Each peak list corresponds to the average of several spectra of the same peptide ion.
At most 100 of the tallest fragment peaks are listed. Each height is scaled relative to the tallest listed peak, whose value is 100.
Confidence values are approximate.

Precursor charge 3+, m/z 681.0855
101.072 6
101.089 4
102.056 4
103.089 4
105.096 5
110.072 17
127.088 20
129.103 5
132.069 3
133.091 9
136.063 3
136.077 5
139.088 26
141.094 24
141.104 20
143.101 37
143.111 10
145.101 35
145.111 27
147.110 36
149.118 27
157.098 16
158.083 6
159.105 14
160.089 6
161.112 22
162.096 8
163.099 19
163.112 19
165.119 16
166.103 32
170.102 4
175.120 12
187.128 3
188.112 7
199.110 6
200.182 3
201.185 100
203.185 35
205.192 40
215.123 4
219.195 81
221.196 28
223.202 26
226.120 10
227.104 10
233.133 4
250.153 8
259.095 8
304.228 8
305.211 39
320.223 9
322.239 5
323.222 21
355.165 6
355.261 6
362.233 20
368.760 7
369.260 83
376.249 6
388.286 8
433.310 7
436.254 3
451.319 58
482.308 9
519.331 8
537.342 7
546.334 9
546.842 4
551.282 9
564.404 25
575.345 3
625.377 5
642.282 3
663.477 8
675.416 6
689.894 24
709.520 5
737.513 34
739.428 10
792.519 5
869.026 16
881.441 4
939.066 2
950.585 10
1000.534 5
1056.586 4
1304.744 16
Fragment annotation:
y(1) +K[iTRAQ8plex]	451.319
y(2) +L	564.404
y(3) +V	663.477
y(4) +E	792.519
y(6) +GT	950.585
y(9) +PEQ	1304.744
b(1) +[iTRAQ8plex]-K[iTRAQ8plex]	737.513
b(1)^2	369.260
b(3)^2 +PE	482.308
b(4)^2 +Q	546.334
b(6)^2 +GT	625.377
b(7)^2 +E	689.894
b(8)^2 +V	739.428
y(1)-H2O	433.310
a(1)	709.520
prec-NH3^3	675.416
internal-PEQ	355.165
internal-PEQGTE	642.282
imm Q	101.072
imm E	102.056
intact tag	305.211
b(4)^2 13C	546.842
Best candidate: [iTRAQ8plex]-K[iTRAQ8plex]PEQGTEVLK[iTRAQ8plex]
Conf.: 99%
Molecular formula: C70[13C]21H157N22[15N]3O26
Theoretical neutral mass: 2040.2347 Da
Bond coverage: 7 of 9
Protein: Phosphate-binding protein PstS (pstS, P0AG82)
Stretches of unproven order: P2-E3, G5-T6

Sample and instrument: Origin (species): Escherichia coli. The spectra were recorded with HCD fragmentation.